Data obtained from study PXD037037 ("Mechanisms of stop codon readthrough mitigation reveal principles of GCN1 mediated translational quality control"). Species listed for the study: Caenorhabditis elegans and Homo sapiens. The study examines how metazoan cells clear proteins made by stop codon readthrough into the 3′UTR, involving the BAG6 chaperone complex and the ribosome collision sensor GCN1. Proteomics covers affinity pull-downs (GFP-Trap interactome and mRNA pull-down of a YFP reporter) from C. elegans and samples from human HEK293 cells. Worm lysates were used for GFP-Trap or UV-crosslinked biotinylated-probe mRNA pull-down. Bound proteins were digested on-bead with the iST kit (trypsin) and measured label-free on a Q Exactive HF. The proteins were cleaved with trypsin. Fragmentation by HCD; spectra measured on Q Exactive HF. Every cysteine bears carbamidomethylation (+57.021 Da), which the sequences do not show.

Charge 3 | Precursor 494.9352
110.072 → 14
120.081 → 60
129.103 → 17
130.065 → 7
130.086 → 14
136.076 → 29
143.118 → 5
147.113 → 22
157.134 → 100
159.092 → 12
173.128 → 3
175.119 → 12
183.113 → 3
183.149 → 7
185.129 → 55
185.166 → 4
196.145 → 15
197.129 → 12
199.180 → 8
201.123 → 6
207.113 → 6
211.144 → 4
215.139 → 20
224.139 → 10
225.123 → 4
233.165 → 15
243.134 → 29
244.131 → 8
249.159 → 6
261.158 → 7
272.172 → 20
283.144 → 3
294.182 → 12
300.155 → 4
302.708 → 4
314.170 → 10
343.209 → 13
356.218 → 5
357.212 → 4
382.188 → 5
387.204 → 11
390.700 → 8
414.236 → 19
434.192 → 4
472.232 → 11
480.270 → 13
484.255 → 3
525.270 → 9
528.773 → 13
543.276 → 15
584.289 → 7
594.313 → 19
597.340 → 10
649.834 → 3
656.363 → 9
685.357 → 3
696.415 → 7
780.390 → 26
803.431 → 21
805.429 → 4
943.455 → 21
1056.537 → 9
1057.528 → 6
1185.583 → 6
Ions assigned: 175.119 -> y1, 272.172 -> y2, 343.209 -> y3, 480.270 -> y4, 594.313 -> y5, 780.390 -> y6, 390.700 -> y6++, 943.455 -> y7, 472.232 -> y7++, 1056.537 -> y8, 528.773 -> y8++, 1185.583 -> y9, 649.834 -> y10++, 685.357 -> y11++, 185.129 -> b2, 382.188 -> y6-NH3++, 584.289 -> y9-H2O++, 157.134 -> a2, 215.139 -> int(LE-CO), 225.123 -> int(LE-H2O), 243.134 -> int(LE), 314.170 -> int(ALE), 356.218 -> int(LEL), 110.072 -> H immonium, 136.076 -> Y immonium, 159.092 -> W immonium
Leading candidate: IALELYWNHAPR
Estimated confidence: 0.99
Close rivals: none in contention
Matched intensity: 55%
Bonds covered: 11 of 11
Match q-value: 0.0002
Residues the ladder does not order: none